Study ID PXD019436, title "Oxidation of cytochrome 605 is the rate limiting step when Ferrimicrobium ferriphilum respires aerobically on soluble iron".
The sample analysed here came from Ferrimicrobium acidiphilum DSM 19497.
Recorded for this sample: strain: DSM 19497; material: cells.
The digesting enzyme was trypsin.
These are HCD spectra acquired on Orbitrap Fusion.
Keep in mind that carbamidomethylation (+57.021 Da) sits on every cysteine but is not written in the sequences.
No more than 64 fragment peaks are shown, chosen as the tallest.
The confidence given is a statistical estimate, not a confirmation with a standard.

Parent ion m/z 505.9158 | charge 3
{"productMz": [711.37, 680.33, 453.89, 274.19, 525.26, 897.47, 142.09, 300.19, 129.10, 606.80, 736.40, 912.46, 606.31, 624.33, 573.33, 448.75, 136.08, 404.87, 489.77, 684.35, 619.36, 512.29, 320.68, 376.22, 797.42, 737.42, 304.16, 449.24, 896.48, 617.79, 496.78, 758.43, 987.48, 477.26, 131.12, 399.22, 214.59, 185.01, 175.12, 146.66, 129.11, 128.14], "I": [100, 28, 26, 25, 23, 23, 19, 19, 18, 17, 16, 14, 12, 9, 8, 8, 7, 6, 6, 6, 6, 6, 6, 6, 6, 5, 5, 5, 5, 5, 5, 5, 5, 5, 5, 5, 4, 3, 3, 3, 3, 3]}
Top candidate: GVFYHDIGDHLSR
Match confidence: high
Modified residues: none
Theoretical neutral mass: 1514.7266 Da
Explained intensity: 34%
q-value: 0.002
Source protein: Type I restriction enzyme EcoKI subunit R (FEAC_25670, A0A0D8FR45)
Residues: 1131-1143
Organism: Ferrimicrobium acidiphilum
Residues whose order the peaks leave open: G1-V2, G8-D9, H10-S12
Fragment assignments: 175.12 [y1] | 512.29 [y4] | 684.35 [y6] | 797.42 [y7] | 399.22 [y7^2] | 912.46 [y8] | 525.26 [y9^2] | 606.80 [y10^2] | 404.87 [y10^3] | 680.33 [y11^2] | 453.89 [y11^3] | 304.16 [b3] | 129.10 [a2] | 136.08 [Y immonium]